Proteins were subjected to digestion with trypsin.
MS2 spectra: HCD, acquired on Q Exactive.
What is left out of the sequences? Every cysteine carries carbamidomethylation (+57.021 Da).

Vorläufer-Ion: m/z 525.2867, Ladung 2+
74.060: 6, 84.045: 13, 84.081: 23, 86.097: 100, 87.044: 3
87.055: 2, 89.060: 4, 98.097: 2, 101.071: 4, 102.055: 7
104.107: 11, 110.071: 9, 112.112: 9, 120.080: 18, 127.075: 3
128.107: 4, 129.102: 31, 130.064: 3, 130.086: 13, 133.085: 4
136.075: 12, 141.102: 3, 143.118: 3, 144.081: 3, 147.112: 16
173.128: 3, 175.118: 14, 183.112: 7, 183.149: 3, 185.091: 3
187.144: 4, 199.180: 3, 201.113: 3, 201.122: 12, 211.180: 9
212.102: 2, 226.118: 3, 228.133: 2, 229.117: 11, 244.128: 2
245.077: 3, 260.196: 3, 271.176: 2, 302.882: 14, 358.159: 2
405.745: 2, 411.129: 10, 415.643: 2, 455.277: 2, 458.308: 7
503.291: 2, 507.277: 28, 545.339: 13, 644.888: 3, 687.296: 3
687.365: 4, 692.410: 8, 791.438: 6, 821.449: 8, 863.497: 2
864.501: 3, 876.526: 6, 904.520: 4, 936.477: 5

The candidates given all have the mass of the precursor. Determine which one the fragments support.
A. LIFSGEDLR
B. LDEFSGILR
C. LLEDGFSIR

The answer is B, LDEFSGILR. Matched ions (b and y): 2 for A, 8 for B and 2 for C.

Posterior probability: 0.90
Peaks accounted for: 84.045 -> imm. E-H2O, 86.097 -> imm. L/I, 102.055 -> imm. E, 120.080 -> imm. F, 175.118 -> y1, 201.122 -> a2, 229.117 -> b2, 271.176 -> y2-NH3, 358.159 -> b3, 458.308 -> y4, 545.339 -> y5, 692.410 -> y6, 821.449 -> y7, 936.477 -> y8